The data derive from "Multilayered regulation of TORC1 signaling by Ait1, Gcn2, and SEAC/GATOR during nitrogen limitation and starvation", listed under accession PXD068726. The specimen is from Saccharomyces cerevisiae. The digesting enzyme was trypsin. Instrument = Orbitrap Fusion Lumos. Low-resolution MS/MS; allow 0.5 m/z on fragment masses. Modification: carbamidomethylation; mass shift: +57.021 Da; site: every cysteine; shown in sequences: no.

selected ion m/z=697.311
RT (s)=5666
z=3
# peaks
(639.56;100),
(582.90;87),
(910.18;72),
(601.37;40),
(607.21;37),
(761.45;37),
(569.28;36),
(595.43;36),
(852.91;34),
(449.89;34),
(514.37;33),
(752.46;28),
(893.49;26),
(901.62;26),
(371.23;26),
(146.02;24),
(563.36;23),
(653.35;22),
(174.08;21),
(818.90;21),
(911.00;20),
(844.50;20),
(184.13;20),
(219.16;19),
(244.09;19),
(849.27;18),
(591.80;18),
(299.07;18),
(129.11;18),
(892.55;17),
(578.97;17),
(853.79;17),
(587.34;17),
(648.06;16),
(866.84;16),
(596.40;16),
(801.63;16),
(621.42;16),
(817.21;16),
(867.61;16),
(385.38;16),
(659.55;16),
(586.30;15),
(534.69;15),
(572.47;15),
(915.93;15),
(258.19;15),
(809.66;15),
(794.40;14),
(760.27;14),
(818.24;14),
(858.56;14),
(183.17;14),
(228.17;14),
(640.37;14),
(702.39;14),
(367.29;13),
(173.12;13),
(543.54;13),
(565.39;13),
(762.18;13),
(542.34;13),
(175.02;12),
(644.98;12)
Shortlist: {"[Acetyl]-MNS[Phospho]NEDIHEERIEVPR": "near certain, 99%"}
PTMs: acetylation on the N-terminus and phosphorylation on S3 | Matched intensity: 40% | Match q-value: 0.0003 | Protein: Probable GTPase-activating protein GYL1 (GYL1, Q04322) | Position in protein: 1-16 | Taxon: Saccharomyces cerevisiae
Peak identities: y3 at 371.23, y6++ at 385.38, y7++ at 449.89, y8++ at 514.37, y9++ at 582.90, y12++ at 761.45, b1 at 174.08, b4 at 569.28, y14-H3PO4++ at 852.91, a1 at 146.02, b14+++ or y15-H3PO4+++ at 607.21, y10++ or b15+++ at 639.56, y6-NH3 or y12-H2O++ at 752.46, b14++ or y15-H3PO4++ at 910.18